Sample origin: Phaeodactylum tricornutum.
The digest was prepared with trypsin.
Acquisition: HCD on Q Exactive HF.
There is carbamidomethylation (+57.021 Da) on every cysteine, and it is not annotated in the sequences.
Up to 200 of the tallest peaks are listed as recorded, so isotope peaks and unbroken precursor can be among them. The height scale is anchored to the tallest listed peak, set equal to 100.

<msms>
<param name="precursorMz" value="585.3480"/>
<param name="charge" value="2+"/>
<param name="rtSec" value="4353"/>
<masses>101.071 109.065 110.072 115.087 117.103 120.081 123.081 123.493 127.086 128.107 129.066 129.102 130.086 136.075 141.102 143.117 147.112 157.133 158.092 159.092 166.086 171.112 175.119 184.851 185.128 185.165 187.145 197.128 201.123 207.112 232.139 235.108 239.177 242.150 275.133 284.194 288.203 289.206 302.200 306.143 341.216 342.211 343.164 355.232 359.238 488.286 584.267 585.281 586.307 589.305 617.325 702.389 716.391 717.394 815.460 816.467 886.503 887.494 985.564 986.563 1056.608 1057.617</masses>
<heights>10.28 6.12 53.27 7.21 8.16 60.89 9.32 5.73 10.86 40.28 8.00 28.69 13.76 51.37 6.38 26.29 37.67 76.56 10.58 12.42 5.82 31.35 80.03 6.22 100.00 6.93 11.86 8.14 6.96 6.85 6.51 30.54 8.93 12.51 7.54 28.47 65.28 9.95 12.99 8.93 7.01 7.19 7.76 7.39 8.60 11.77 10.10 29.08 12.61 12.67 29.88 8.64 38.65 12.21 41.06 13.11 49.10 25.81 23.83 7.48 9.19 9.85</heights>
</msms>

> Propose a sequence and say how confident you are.
#1 IAVAVVEEALR (confident)

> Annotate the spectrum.
143.12: int AV-CO | 157.13: a2+ | 158.09: y1-NH3+ | 171.11: int AV | 175.12: y1+ | 185.13: b2+ | 242.15: int AVA | 284.19: b3+ | 288.20: y2+ | 289.21: y2+ isotope | 341.22: int AVAV | 342.21: y3-NH3+ | 355.23: b4+ | 359.24: y3+ | 488.29: y4+ | 617.33: y5+ | 716.39: y6+ | 717.39: y6+ isotope | 815.46: y7+ | 816.47: y7+ isotope | 886.50: y8+ | 985.56: y9+ | 986.56: y9+ isotope | 1056.61: y10+ | 1057.62: y10+ isotope

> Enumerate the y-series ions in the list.
y1, y2, y3, y4, y5, y6, y7, y8, y9 and y10.

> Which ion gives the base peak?
That's b2+ at m/z 185.128, in other words the first 2 residues (IA), charge 1+.